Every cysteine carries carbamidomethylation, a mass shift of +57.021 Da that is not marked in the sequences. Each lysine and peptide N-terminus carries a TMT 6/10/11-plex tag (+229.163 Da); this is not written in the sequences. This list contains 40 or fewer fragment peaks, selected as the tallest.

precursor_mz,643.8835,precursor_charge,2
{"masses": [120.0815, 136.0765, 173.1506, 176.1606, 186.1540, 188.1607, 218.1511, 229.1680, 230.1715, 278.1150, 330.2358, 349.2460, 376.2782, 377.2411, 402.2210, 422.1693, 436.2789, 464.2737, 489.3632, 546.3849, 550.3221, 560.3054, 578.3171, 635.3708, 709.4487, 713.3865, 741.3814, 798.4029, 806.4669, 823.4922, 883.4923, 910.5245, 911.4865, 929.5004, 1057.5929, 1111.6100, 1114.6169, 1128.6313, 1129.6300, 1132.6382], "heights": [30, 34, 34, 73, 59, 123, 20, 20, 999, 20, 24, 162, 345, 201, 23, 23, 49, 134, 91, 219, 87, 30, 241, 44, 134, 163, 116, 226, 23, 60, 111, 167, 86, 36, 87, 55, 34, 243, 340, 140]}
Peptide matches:
1. FSNYGIK [99%]
Modified residues: only the fixed ones
Chemical formula: C55[13C]8H97N11[15N]2O15
Monoisotopic mass: 1285.7436 Da
Explained intensity: 74%
Cleavages seen: 6 of 6
Protein: Transcriptional regulator, PadR-like family (Dhaf_0838, B8FX15)
Protein positions: 256-262
Protein's organism: Desulfitobacterium hafniense
Residues the ladder does not order: none
Matched peaks: 120.08 -> imm F | 136.08 -> imm Y | 230.17 -> whole tag | 278.12 -> int. NY | 349.25 -> a1 | 376.28 -> y1 | 377.24 -> b1 | 422.17 -> int. SNYG | 436.28 -> a2 | 464.27 -> b2 | 489.36 -> y2 | 546.38 -> y3 | 550.32 -> a3 | 560.31 -> b3-18 | 578.32 -> b3 | 635.37 -> p-17^2+ | 709.45 -> y4 | 713.39 -> a4 | 741.38 -> b4 | 798.40 -> b5 | 806.47 -> y5-17 | 823.49 -> y5 | 883.49 -> a6 | 910.52 -> y6 | 911.49 -> b6

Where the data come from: Material from Desulfitobacterium hafniense DCB-2 was analysed. Experimental condition: strain: DCB-2; material: cells; extract: OFF-Gel peptide fraction; fraction: 12. Protein cleavage by trypsin. Instrument used: Orbitrap Fusion Lumos. Fragmentation used: HCD.